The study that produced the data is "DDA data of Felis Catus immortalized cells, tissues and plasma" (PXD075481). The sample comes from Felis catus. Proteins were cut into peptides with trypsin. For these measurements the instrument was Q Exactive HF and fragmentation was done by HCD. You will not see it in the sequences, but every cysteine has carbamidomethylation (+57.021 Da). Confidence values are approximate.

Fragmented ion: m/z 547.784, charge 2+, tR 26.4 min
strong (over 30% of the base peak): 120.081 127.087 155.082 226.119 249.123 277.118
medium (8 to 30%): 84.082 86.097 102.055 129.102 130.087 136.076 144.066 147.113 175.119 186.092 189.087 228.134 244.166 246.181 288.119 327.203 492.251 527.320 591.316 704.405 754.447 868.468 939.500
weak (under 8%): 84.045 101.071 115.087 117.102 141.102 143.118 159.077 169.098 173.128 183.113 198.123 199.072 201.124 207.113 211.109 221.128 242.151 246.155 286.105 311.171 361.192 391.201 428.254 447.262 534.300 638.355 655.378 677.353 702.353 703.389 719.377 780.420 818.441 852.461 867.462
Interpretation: FEVQVTM(ox)PK (99%)
Mods: oxidation on M7 | Formula: C49H79N11O15S | Share of listed intensity explained: 47% | From protein: Alpha-2-macroglobulin (A2M, A0ABI7YCN6) | Protein's organism: Felis catus
Assigned peaks: 84.045 is E-H2O immonium | 84.082 is K-NH3 immonium | 101.071 is Q immonium | 102.055 is E immonium | 120.081 is F immonium | 129.102 is y1-H2O | 130.087 is y1-NH3 | 147.113 is y1 | 244.166 is y2 | 249.123 is a2 | 277.118 is b2 | 327.203 is y3-CH4SO | 391.201 is y3 | 428.254 is y4-CH4SO | 492.251 is y4 | 527.320 is y5-CH4SO | 591.316 is y5 | 655.378 is y6-CH4SO | 702.353 is y6-NH3 | 719.377 is y6 | 754.447 is y7-CH4SO | 818.441 is y7